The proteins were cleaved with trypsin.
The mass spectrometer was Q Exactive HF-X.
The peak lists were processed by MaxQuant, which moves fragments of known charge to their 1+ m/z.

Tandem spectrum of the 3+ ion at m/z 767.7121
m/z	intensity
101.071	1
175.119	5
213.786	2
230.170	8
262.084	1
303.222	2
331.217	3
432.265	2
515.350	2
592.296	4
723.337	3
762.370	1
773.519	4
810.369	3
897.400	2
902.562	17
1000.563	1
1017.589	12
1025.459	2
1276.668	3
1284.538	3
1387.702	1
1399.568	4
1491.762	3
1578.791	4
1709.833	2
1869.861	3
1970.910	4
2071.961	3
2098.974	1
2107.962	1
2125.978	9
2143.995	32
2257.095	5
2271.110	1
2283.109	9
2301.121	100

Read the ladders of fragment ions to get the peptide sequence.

For the precursor at m/z 767.7121 in charge state 3+, the neutral mass is 2300.114 Da.

In the y series, reading runs from the C-terminus and begins at water plus a proton (19.018):
y1 175.119: +156.101 = R
y? 773.519: +598.400 = an unresolved gap
y? 902.562: +129.043 = E
y? 1017.589: +115.027 = D
y? 1276.668: +259.079 = an unresolved gap
y? 1491.762: +215.094 = a gap that fits N + T, or Q + S (order open)
y? 1578.791: +87.029 = S
y? 1709.833: +131.042 = M
y? 1869.861: +160.028 = C(+57.02)
y? 1970.910: +101.049 = T
Taking the last y ion from MH+ leaves 330.21 = T with the terminal +229.16

The b ions, taken from the N-terminus, build up from a proton (1.007):
b1 331.217: +330.210 = T with the terminal +229.16
b2 432.265: +101.048 = T
b3 592.296: +160.031 = C(+57.02)
b4 723.337: +131.041 = M
b5 810.369: +87.032 = S
b6 897.400: +87.031 = S
b7 1025.459: +128.059 = Q
b? 1284.538: +259.079 = an unresolved gap
b? 1399.568: +115.030 = D

That gives [TMT6plex]-TTC[Carbamidomethyl]MSSQ[259.079]DE[598.400]R; these steps do not settle the rest.

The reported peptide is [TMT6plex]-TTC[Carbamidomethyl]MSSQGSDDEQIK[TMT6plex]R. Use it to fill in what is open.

259.079: GSD, 259.080 by calculation
598.400: QIK[TMT6plex], 598.401 by calculation
Its calculated mass is 2300.114 Da, and the precursor gives 2300.114.

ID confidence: firm
Fragment ions: 101.071 -> imm. Q; 175.119 -> y1; 230.170 -> cleaved tag; 303.222 -> a1; 331.217 -> b1; 432.265 -> b2; 515.350 -> y2-NH3; 592.296 -> b3; 723.337 -> b4; 773.519 -> y4; 810.369 -> b5; 897.400 -> b6; 902.562 -> y5; 1000.563 -> y6-NH3; 1017.589 -> y6; 1025.459 -> b7; 1276.668 -> y9; 1284.538 -> b10; 1387.702 -> y10-NH3; 1399.568 -> b11; 1491.762 -> y11; 1578.791 -> y12; 1709.833 -> y13; 1869.861 -> y14; 1970.910 -> y15; 2301.121 -> prec